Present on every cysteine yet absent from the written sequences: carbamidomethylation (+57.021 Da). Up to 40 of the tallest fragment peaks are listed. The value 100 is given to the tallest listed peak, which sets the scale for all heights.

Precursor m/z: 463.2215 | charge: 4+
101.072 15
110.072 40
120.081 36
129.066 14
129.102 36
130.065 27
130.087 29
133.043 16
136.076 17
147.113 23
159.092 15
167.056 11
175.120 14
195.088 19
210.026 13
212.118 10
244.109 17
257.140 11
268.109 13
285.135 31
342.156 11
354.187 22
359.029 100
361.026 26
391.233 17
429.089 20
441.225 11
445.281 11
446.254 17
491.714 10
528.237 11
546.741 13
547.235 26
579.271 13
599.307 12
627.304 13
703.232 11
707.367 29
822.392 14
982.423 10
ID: VFHGWLQCDCRPFK (99%)
Bond coverage: 7 of 13
Precursor neutral mass: 1848.857 Da
Fragment ions:
101.072 15 immonium Q
110.072 40 immonium H
120.081 36 immonium F
129.066 14 none
129.102 36 y1-18
130.065 27 none
130.087 29 y1-17
133.043 16 immonium C(cam)
136.076 17 none
147.113 23 y1
159.092 15 immonium W
167.056 11 none
175.120 14 none
195.088 19 none
210.026 13 none
212.118 10 none
244.109 17 none
257.140 11 none
268.109 13 none
285.135 31 none
342.156 11 internal FHG
354.187 22 y5(2+)
359.029 100 none
361.026 26 none
391.233 17 y3
429.089 20 none
441.225 11 b4
445.281 11 none
446.254 17 none
491.714 10 y7(2+)
528.237 11 internal FHGW
546.741 13 y8-18(2+)
547.235 26 y8-17(2+)
579.271 13 none
599.307 12 a5
627.304 13 b5
703.232 11 none
707.367 29 y5
822.392 14 y6
982.423 10 y7

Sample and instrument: The biological material was derived from Homo sapiens. Experimental condition: material: ejaculated spermatozoa. Proteins were proteolysed with trypsin. Note that fragmentation was by HCD.